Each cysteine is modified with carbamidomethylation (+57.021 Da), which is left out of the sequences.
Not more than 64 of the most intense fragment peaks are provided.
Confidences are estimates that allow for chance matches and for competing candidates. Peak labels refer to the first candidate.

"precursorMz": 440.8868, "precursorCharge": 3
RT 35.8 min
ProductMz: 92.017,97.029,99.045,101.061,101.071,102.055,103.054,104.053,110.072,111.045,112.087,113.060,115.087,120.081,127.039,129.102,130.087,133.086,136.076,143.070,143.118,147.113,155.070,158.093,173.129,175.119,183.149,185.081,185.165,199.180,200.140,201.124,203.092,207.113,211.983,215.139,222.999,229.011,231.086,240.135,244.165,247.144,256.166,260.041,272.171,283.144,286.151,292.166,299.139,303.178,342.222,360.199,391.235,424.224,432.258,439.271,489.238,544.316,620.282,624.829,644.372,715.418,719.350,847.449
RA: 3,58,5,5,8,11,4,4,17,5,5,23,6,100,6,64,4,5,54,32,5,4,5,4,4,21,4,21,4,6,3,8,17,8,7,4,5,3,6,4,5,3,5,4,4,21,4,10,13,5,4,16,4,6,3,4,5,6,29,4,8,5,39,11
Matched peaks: y1+ +R (175.119) | y2+ +Q (303.178) | y3+ +G (360.199) | y4+ +E (489.238) | y5+ +M (620.282) | y6+ +V (719.350) | y7+ +K (847.449) | y7++ (424.224) | y1-NH3+ (158.093) | y2-NH3+ (286.151) | a2+ (283.144) | YK internal (292.166) | YKV internal (391.235) | imm(Q) (101.071) | imm(E) (102.055) | imm(M) (104.053) | imm(R-NH3) (112.087) | imm(F) (120.081) | imm(Y) (136.076)
Putative IDs:
* FYYKVMEGQR (confidence 99%)
Mods: none
Mass error: +4.0 ppm
Share of listed intensity explained: 46%
Bond coverage: 7 of 9
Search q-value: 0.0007
Measured neutral mass: 1319.639 Da
Order not shown by the fragments: F1-Y3

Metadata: Proteins were proteolysed with trypsin. The mass spectrometer used was Q Exactive HF, with HCD as the fragmentation method.